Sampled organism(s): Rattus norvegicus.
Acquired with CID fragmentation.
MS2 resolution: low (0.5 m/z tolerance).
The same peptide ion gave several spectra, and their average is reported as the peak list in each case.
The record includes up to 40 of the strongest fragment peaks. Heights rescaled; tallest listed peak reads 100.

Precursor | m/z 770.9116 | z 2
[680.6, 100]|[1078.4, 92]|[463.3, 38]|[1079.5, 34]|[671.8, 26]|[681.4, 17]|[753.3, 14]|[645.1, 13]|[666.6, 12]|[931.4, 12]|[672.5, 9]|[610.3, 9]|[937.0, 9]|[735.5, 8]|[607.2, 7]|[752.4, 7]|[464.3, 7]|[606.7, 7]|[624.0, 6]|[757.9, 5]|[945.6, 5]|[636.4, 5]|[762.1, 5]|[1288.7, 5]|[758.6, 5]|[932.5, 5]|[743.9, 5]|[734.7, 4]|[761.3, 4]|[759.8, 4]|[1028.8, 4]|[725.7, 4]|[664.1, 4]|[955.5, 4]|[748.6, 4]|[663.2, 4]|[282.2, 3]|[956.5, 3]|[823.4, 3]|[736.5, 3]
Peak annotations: {"b(12)^2": 680.6, "b(9)": 1078.4, "y(4)": 463.3, "y(9)": 1079.5, "b(12)-NH3^2 or b(12)-H2O^2": 671.8, "b(11)^2": 645.1, "b(8)": 931.4, "y(5)": 610.3, "y(4) isotope": 464.3, "p-H2O^2": 762.1, "b(11)": 1288.7, "b(8) isotope": 932.5}
ID: NLHPLNELFPLAY, probability 90%
PTMs: none
Formula: C74H109N17O19
Calculated monoisotopic mass: 1539.8086 Da
Bond coverage: 5 of 12